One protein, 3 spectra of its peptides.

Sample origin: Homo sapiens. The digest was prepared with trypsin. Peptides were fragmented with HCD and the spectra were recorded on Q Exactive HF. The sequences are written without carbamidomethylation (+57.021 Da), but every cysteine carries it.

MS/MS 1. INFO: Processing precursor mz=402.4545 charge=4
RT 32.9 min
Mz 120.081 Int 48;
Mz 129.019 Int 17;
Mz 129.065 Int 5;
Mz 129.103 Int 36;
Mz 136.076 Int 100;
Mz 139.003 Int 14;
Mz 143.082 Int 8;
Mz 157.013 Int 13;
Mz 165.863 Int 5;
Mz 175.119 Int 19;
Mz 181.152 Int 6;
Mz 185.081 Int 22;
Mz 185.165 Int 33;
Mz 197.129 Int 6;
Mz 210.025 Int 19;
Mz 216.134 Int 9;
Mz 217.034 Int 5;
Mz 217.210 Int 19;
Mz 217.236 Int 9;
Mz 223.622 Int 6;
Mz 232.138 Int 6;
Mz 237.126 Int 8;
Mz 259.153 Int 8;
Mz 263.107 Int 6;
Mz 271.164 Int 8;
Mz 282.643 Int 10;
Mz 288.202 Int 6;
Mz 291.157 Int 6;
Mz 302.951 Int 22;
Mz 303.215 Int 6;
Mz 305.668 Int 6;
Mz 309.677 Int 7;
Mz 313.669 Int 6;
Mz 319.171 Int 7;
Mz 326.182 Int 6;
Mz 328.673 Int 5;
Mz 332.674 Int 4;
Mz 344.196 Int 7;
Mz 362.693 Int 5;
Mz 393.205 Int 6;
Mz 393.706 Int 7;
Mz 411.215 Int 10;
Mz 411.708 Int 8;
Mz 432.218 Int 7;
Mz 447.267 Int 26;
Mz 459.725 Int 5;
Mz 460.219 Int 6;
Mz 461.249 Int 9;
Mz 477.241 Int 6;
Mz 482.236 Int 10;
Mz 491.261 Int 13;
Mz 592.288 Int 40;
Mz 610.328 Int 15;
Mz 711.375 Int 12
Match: SKQFYNQTYGSRK (prob. 0.99)
Peak assignments:
imm(F)	120.08
y1-H2O+	129.10
imm(Y)	136.08
b2+	216.13
b4-H2O++	237.13
y2+	303.22
y5++	305.67
b3-H2O+	326.18
b3+	344.20
y7-H2O++	411.22
y7-NH3++	411.71
y4+	447.27
y8++	477.24
b4+	491.26
y5+	610.33
y6+	711.38

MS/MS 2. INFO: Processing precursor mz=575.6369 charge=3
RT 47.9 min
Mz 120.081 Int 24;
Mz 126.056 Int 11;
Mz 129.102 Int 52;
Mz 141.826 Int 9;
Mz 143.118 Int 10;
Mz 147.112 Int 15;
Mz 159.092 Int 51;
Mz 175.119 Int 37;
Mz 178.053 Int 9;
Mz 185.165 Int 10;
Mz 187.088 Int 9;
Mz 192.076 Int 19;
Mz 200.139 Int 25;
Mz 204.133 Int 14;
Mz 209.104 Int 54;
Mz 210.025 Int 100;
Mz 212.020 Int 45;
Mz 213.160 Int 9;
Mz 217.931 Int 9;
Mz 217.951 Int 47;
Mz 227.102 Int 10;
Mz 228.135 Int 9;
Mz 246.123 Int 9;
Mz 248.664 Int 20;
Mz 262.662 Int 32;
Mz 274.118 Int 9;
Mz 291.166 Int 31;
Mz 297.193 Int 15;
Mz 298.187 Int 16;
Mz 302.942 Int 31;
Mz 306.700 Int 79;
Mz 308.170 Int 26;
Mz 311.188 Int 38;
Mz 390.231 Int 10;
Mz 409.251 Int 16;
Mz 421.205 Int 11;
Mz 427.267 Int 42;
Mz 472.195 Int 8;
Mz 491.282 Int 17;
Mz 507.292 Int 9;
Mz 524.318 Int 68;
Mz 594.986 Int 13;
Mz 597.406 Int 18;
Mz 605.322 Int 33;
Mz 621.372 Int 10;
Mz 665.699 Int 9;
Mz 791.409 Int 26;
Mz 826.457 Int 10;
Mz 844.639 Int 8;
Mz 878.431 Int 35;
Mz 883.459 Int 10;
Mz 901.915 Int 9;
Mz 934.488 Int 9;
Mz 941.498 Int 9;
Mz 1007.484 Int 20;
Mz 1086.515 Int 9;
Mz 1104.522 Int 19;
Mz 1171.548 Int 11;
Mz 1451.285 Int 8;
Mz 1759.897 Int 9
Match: NLKAPPPESWNTVSGK (prob. 0.99)
Peak assignments:
y1-H2O+	129.10
y1+	147.11
imm(W)	159.09
a2+	200.14
y2+	204.13
internal PE	227.10
b2+	228.14
internal SW-CO	246.12
b5++	262.66
internal SW	274.12
y3+	291.17
internal KAP	297.19
b6++	311.19
y4+	390.23
b4-H2O+	409.25
internal PPPE	421.21
b4+	427.27
y5+	491.28
b5-NH3+	507.29
b5+	524.32
y6+	605.32
b6+	621.37
y7+	791.41
y8+	878.43
b9+	934.49
y9+	1007.48
y10-H2O+	1086.52
y10+	1104.52

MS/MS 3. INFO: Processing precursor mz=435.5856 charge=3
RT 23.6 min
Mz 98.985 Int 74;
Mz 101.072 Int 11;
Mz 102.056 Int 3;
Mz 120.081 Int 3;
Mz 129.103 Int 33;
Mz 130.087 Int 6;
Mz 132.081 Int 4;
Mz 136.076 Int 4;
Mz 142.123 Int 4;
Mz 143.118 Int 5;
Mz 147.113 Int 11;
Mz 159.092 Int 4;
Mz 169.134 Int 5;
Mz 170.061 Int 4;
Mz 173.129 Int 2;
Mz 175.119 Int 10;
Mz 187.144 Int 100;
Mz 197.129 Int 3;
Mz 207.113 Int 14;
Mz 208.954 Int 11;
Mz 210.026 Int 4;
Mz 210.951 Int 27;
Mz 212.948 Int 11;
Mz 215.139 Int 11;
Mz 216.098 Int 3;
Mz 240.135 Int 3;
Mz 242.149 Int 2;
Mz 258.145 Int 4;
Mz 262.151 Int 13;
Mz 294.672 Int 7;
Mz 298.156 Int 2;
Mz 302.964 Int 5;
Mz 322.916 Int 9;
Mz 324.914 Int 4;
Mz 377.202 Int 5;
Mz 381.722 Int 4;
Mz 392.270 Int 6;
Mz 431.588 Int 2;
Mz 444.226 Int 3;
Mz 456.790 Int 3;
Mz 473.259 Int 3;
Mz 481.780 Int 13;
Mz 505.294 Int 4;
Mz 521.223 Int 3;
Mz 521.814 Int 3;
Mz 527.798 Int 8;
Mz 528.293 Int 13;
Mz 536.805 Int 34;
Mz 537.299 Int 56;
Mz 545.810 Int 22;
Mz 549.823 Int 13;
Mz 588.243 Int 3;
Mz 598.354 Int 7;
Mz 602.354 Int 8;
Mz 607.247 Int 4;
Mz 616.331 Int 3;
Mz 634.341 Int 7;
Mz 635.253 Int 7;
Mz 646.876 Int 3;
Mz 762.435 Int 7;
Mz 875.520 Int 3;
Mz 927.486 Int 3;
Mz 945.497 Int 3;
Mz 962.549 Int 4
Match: TIQSLKEKTEK (prob. 0.99)
Peak assignments:
imm(Q)	101.07
imm(E)	102.06
y1-H2O+	129.10
y1-NH3+	130.09
y1+	147.11
a2+	187.14
b2-H2O+	197.13
b2+	215.14
internal QS	216.10
internal IQ	242.15
y2-H2O+	258.15
y3+	377.20
y6++	381.72
y8++	481.78
y4+	505.29
y9-H2O++	536.81
y9-NH3++	537.30
y9++	545.81
y10++	602.35
y5-H2O+	616.33
y5+	634.34
y6+	762.44
y7+	875.52
y8+	962.55

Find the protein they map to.
OTU domain-containing protein 4 (OTUD4, Q01804).

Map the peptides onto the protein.
NLKAPPPESWNTVSGK (328-343), TIQSLKEKTEK (984-994), SKQFYNQTYGSRK (1039-1051).

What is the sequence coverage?
That is 40 of 1114 residues, so 4%.